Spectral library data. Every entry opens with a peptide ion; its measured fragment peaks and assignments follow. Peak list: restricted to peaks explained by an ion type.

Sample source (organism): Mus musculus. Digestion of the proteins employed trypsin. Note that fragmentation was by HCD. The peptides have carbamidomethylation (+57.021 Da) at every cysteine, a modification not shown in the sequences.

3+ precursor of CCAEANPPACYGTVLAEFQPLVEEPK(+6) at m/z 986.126
(101.07,137) = imm(Q), (120.08,563) = imm(F), (133.04,162) = a1, (135.12,280) = y1-H2O,
(136.08,501) = imm(Y), (153.13,172) = y1, (183.15,177) = internal-PL-CO, (185.13,247) = internal-LA,
(201.12,260) = internal-TV, (211.14,286) = internal-PL, (229.12,187) = internal-VE, (250.19,645) = y2,
(276.13,200) = internal-FQ, (310.21,172) = internal-PLV, (314.17,176) = internal-LAE, (321.07,356) = b2,
(342.20,173) = internal-LVE, (361.22,160) = y3-H2O, (392.11,413) = b3, (413.24,157) = internal-VLAE,
(426.18,225) = internal-PPAC, (439.25,180) = internal-PLVE, (508.27,298) = y4, (521.15,293) = b4,
(568.29,268) = internal-PLVEE, (592.18,277) = b5, (607.34,158) = y5, (689.20,214) = b6-NH3,
(706.23,818) = b6, (817.47,1000) = y7, (928.51,247) = y8-NH3, (971.37,141) = b9,
(1092.60,335) = y9, (1131.39,140) = b10, (1221.64,290) = y10, (1292.68,380) = y11,
(1405.77,208) = y12
Assignment confidence: 0.99